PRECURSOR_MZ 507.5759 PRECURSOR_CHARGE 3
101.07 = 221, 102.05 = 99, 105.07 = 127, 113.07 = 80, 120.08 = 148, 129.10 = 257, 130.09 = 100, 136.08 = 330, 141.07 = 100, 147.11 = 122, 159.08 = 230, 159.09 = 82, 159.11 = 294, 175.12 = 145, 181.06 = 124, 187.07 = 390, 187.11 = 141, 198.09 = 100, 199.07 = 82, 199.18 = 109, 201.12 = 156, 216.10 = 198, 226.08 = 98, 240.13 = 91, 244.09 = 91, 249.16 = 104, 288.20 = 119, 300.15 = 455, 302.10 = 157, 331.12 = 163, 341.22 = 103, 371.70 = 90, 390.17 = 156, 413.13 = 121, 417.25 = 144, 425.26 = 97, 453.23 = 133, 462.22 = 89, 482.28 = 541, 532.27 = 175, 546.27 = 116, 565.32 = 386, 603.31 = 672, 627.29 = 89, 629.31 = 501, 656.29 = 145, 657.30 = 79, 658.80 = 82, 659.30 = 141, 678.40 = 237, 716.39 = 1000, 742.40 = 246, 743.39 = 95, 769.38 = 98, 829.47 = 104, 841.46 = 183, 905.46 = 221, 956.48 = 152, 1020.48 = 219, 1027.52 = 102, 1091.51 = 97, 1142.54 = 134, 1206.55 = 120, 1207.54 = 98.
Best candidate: VSQDADYIM[+15.9949]GHLR
Confidence: 99%
Molecular formula: C64H101N19O22S; Backbone bonds with an ion: 11 of 12; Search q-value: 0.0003; Protein match: Uncharacterized protein (GXM18_17680, A0ABX6JAL3); Position in protein: 6-18
Peaks accounted for: {"y1": 175.12, "y2": 288.20, "y3": 425.26, "y4": 482.28, "y5": 629.31, "y6": 742.40, "y6++": 371.70, "y7": 905.46, "y7++": 453.23, "y8": 1020.48, "y9++": 546.27, "y10": 1206.55, "b2": 187.11, "y5-CH4SO": 565.32, "y6-CH4SO": 678.40, "y7-CH4SO": 841.46, "y9-CH4SO": 1027.52, "y11-H2O++": 658.80, "y11-NH3++": 659.30, "a2": 159.11, "int(DAD)": 302.10, "int(SQD)": 331.12, "immonium Q": 101.07, "immonium Y": 136.08}

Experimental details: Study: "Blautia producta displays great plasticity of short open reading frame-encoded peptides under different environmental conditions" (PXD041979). The sample was prepared from Blautia producta ATCC 27340 = DSM 2950. These conditions combined YCFA or BHI medium, different pH values and supplements (yeast extract, short-chain fatty acids or LPS). Full proteomes and low-molecular-weight fractions (after acidic or basic depletion of large proteins) were analysed by bottom-up proteomics, and two conditions were also analysed by top-down proteomics. Cells were lysed by freeze-thaw in guanidine buffer. Large proteins were depleted by ACN precipitation with NaCl/TFA (acidic) or TEAB (basic). Samples were trypsin-digested for bottom-up C18 nanoLC-MS/MS (Q Exactive Plus, DDA HCD) or run intact by top-down C4 LC-FAIMS-MS/MS (Orbitrap Fusion Lumos). The sample: strain: DSM 2950; genome: CP039126; material: cells; time: exponential phase; medium: YCFA; extract: low-molecular-weight fraction, basic depletion (ACN/TEAB). The digest was prepared with trypsin. Peptide fragmentation: HCD.